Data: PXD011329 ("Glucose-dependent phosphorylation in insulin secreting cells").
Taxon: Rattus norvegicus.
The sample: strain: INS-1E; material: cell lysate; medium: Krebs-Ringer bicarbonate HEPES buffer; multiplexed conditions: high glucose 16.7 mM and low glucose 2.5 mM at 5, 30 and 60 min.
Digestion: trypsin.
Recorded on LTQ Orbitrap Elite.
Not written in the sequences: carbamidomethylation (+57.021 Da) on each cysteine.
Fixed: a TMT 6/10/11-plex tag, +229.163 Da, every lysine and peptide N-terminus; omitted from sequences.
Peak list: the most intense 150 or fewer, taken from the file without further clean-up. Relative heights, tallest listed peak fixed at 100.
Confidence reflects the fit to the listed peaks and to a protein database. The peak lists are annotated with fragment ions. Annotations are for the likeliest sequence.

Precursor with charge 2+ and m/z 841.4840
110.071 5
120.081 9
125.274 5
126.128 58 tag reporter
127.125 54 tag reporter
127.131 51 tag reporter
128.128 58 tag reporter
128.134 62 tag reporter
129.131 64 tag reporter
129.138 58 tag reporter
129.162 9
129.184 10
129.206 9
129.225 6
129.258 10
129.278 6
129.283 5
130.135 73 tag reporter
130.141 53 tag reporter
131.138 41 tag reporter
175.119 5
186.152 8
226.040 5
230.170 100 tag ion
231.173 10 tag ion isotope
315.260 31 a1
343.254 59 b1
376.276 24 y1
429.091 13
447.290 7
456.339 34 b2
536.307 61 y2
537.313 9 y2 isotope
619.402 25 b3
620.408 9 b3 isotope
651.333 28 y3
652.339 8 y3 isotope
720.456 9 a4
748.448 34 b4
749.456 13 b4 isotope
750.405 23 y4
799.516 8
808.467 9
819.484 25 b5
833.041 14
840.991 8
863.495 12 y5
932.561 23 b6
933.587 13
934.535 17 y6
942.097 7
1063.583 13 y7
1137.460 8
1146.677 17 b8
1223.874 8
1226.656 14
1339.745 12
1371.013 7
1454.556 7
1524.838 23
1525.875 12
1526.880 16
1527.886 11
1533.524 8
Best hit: LLYEALVDCK
Certainty: 0.99
Precursor error: +0.5 ppm
Intensity explained: 80%
Bond coverage: 9 of 9
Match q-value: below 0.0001
Protein match: Eukaryotic translation initiation factor 3 subunit M (Eif3m, A6HNV6)
Location: 167-176
Protein's organism: Rattus norvegicus